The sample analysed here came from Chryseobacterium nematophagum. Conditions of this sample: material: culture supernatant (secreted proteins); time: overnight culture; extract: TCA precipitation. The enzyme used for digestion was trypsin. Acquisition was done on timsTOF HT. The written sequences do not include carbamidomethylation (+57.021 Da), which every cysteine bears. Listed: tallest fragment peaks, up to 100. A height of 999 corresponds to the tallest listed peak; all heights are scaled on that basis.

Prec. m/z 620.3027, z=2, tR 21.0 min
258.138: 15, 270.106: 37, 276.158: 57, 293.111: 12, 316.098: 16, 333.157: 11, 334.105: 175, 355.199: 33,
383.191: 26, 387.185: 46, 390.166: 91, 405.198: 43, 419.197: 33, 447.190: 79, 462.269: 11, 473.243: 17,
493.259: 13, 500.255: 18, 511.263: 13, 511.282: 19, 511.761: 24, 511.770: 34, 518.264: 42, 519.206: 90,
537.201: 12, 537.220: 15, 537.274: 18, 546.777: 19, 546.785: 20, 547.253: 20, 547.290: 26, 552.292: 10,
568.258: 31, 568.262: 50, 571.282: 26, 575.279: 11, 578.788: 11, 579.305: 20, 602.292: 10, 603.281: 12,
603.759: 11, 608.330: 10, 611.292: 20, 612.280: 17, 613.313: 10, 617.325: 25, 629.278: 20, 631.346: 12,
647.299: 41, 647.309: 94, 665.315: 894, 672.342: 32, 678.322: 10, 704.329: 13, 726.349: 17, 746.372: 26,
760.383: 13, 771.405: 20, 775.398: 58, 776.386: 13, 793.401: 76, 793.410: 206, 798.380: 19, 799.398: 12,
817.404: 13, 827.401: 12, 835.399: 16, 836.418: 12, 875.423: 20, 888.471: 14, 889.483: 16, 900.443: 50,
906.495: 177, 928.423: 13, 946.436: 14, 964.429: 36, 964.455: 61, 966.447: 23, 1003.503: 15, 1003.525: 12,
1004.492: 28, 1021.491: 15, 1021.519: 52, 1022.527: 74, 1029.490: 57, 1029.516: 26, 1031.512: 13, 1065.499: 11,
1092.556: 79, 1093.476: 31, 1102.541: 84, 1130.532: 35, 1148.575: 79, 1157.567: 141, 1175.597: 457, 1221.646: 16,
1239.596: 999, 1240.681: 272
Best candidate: M[Oxidation]ADLKPYEEK [0.99]
Elemental formula: C54H86N12O19S
Precursor mass error: +4.5 ppm
Matched intensity: 64%
Cleavages seen: 9 of 9
Neutral mass: 1238.591 Da
Interpreted peaks: 1239.596 precursor | 665.315 y5 | 793.410 y6 | 906.495 y7 | 334.105 b3 | 390.166 int. PYE | 519.206 int. PYEE | 1092.556 y9 | 447.190 b4 | 964.455 b8 | 775.398 y6-H2O | 1029.490 b9-CH4SO | 276.158 y2 | 1021.519 y8 | 568.262 y4 | 900.443 b8-CH4SO | 387.185 y3-H2O | 405.198 y3 | 518.264 int. KPYE | 647.299 y5-H2O | 270.106 b3-CH4SO | 419.197 a4 | 672.342 b6 | 1093.476 b9 | 1004.492 y8-NH3 | 547.290 a5 | 383.191 b4-CH4SO | 611.292 precursor-H2O(2+) | 547.253 b9(2+) | 546.785 y9(2+) | 771.405 b7-CH4SO | 835.399 b7 | 316.098 b3-H2O | 889.483 y7-NH3 | 1003.503 y8-H2O | 888.471 y7-H2O | 946.436 b8-H2O | 511.263 y8(2+) | 776.386 y6-NH3 | 817.404 b7-H2O | 575.279 b5 | 333.157 y5(2+) | 1065.499 a9